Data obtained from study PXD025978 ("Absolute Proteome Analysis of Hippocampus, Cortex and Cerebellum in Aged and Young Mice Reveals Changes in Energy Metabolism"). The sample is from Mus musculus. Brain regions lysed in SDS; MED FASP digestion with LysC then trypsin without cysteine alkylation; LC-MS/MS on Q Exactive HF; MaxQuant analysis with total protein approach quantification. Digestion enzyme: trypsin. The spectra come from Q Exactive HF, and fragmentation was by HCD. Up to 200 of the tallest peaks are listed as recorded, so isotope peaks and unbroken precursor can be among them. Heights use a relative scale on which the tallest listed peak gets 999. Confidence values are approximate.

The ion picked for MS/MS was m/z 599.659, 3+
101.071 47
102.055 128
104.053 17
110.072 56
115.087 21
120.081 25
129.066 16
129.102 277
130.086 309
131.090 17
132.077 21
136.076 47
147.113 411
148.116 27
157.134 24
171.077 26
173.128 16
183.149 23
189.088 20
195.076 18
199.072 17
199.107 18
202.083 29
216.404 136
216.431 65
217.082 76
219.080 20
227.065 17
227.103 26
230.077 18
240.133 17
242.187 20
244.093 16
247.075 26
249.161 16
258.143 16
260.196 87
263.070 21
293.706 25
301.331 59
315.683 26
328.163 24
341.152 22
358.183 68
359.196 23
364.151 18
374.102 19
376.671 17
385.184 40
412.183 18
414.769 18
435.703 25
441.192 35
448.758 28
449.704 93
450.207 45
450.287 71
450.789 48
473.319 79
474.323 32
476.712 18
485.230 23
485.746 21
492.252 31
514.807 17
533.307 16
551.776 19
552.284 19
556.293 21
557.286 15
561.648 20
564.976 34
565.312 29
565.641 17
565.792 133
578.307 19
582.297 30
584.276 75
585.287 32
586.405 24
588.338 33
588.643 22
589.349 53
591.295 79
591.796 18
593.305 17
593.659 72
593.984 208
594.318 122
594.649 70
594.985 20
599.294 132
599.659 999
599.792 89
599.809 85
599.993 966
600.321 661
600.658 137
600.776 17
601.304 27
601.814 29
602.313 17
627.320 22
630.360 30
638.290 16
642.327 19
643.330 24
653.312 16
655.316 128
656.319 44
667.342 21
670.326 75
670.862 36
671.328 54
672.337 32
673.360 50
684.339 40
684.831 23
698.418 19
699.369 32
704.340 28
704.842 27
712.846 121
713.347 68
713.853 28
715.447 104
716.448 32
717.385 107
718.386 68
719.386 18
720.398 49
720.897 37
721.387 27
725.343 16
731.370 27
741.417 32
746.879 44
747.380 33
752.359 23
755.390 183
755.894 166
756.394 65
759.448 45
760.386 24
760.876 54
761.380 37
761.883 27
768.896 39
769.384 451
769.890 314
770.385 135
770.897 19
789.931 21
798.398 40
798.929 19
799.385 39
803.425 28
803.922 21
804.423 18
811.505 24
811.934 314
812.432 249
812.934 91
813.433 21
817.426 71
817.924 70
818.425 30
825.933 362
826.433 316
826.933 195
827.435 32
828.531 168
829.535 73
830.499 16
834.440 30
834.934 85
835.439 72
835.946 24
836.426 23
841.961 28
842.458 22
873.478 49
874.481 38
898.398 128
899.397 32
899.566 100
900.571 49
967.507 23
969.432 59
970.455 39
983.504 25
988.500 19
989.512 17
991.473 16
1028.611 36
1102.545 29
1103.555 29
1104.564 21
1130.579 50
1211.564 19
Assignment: NSRPEANEALERGLLK (prob. 99%)
Elemental formula: C75H129N25O26; Monoisotopic mass: 1795.9541 Da; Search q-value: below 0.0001; Protein match: Chloride intracellular channel protein 4 (Clic4, Q9QYB1); Organism: Mus musculus; Order not fixed by the main ion series: P4-E5
Explained peaks:
147.113  y(1)
260.196  y(2)
586.405  y(5)
293.706  y(5)++
715.447  y(6)
828.531  y(7)
414.769  y(7)++
899.566  y(8)
450.287  y(8)++
1028.611  y(9)
514.807  y(9)++
720.398  y(13)++
841.961  y(15)++
561.648  y(15)+++
202.083  b(2)
358.183  b(3)
584.276  b(5)
655.316  b(6)
328.163  b(6)++
385.184  b(7)++
898.398  b(8)
449.704  b(8)++
969.432  b(9)
485.230  b(9)++
1211.564  b(11)
684.339  b(12)++
712.846  b(13)++
769.384  b(14)++
825.933  b(15)++
129.102  y(1)-H2O
130.086  y(1)-NH3
242.187  y(2)-H2O
698.418  y(6)-NH3
811.505  y(7)-NH3
789.931  y(14)-NH3++
341.152  b(3)-NH3
638.290  b(6)-NH3
376.671  b(7)-NH3++
441.192  b(8)-NH3++
476.712  b(9)-NH3++
704.340  b(13)-NH3++
760.386  b(14)-H2O++
760.876  b(14)-NH3++
817.426  b(15)-NH3++
627.320  a(6)
593.659  prec-H2O+++
593.984  prec-NH3+++
599.659  prec+++
199.107  internal-PE-CO
227.103  internal-PE
244.093  internal-NE
412.183  internal-PEAN
102.055  E immonium
131.090  y(1)-NH3 iso1
148.116  y(1) iso1
450.207  b(8)++ iso1
450.789  y(8)++ iso1
594.318  prec-NH3+++ iso1
594.649  prec-NH3+++ iso2
594.985  prec-NH3+++ iso3
599.993  prec+++ iso1
656.319  b(6) iso1
704.842  b(13)-NH3++ iso1
713.347  b(13)++ iso1
713.853  b(13)++ iso2
716.448  y(6) iso1
720.897  y(13)++ iso1
761.380  b(14)-NH3++ iso1
761.883  b(14)-NH3++ iso2
769.890  b(14)++ iso1
770.385  b(14)++ iso2
817.924  b(15)-NH3++ iso1
818.425  b(15)-NH3++ iso2
826.433  b(15)++ iso1
826.933  b(15)++ iso2
827.435  b(15)++ iso3
829.535  y(7) iso1
842.458  y(15)++ iso1
899.397  b(8) iso1
900.571  y(8) iso1
Likely also present: NQREAAQM(ox)DMVNDGVEDLRGK (4+, m/z 598.78): y(4) 473.319, b(5) 599.294, b(6) 670.326, y(6) 717.385, y(8) 873.478, y(9) 988.500, y(10) 1102.545